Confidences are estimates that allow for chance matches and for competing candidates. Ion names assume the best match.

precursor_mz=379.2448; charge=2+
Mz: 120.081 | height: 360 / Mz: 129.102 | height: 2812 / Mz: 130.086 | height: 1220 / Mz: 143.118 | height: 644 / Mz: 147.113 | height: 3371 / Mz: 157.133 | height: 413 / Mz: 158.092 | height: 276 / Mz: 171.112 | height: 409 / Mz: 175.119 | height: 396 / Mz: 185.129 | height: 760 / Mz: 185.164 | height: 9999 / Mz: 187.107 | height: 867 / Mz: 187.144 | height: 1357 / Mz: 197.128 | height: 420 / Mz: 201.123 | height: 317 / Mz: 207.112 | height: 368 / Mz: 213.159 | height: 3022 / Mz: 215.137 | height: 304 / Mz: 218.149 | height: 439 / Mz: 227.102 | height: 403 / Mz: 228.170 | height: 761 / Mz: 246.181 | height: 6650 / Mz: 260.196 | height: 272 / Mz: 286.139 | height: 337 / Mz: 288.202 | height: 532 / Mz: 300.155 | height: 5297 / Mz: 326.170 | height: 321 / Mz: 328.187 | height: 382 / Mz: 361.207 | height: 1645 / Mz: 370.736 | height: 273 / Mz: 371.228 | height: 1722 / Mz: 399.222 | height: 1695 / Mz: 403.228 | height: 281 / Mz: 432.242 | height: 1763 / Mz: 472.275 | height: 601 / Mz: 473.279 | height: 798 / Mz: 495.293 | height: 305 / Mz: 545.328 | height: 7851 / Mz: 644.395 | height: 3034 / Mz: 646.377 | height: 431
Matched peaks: 147.11: y1 | 246.18: y2 | 361.21: y3 | 432.24: y4 | 545.33: y5 | 644.40: y6 | 213.16: b2 | 129.10: y1-H2O | 130.09: y1-NH3 | 228.17: y2-H2O | 185.16: a2 | 157.13: internal IA-CO | 185.13: internal IA | 286.14: internal ADV | 300.16: internal IAD | 399.22: internal VIAD
ID: IVIADVK [50%] / IVLADVK [50%]
The sequence fits with Ile and with Leu.
Measured neutral mass: 756.475 Da

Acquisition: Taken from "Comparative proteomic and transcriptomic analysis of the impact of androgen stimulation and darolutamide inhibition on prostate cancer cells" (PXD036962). The sample was obtained from Homo sapiens. The sample: strain: VCaP; material: prostate cancer cell line. The protease here was trypsin. Instrument: Q Exactive Plus (fragmentation by HCD).